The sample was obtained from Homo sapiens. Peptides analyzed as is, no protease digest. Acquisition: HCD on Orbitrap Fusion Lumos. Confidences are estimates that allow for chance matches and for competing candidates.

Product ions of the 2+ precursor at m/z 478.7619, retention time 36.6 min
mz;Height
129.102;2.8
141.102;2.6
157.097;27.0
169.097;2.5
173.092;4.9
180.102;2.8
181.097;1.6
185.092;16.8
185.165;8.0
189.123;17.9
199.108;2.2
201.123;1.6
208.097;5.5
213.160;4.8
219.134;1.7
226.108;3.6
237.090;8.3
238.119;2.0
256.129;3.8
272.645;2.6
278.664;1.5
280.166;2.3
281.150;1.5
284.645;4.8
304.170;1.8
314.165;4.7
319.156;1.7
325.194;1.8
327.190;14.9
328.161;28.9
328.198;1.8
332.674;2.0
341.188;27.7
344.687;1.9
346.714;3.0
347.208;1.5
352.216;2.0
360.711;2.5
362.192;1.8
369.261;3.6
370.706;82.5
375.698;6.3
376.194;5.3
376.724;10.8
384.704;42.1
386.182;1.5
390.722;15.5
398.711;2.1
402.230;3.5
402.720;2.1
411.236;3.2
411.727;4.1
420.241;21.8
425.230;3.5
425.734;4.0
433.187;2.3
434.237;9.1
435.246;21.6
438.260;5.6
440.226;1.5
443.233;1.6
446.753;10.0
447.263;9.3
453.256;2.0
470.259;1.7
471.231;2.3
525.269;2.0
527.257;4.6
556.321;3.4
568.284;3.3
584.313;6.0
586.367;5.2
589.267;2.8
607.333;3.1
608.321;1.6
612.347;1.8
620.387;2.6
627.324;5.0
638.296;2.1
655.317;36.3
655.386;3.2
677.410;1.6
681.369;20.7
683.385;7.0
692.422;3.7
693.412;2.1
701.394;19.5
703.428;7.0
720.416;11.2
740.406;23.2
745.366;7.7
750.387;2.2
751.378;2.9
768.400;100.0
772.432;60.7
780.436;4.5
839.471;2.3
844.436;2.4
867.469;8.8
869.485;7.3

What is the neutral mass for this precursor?
(m/z − 1.00728) × 2 = 955.509 Da.

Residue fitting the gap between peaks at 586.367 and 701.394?
The gap amounts to 115.027; the matching residue is aspartate (D) at residue mass 115.027.

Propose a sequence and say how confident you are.
SPADRQLVA
Confidence: almost certain, 99%

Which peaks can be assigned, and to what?
y2: 189.123
y5: 586.367
y6: 701.394
y7: 772.432
y8: 869.485
y8^2: 435.246
b2: 185.092
b3: 256.129
b5: 527.257
b6: 655.317
b6^2: 328.161
b7: 768.400
b7^2: 384.704
b8: 867.469
b8^2: 434.237
y6-18: 683.385
b3-18: 238.119
b6-17: 638.296
b6-18^2: 319.156
b7-18: 750.387
b7-17: 751.378
b7-18^2: 375.698
b7-17^2: 376.194
b8-18^2: 425.230
a2: 157.097
a6: 627.324
a7: 740.406
a8: 839.471
int(PA-28): 141.102
int(PA): 169.097
int(PADR): 440.226
int(ADRQ): 471.231
int(PADRQ): 568.284
int(PADRQL): 681.369
Apparently also in the isolation window: LVRPPGTM(+15.99)A/2 at m/z 479.26, with b2 213.160, y2 237.090, b3 369.261, y6 589.267, b6 620.387, y7 745.366, y8 844.436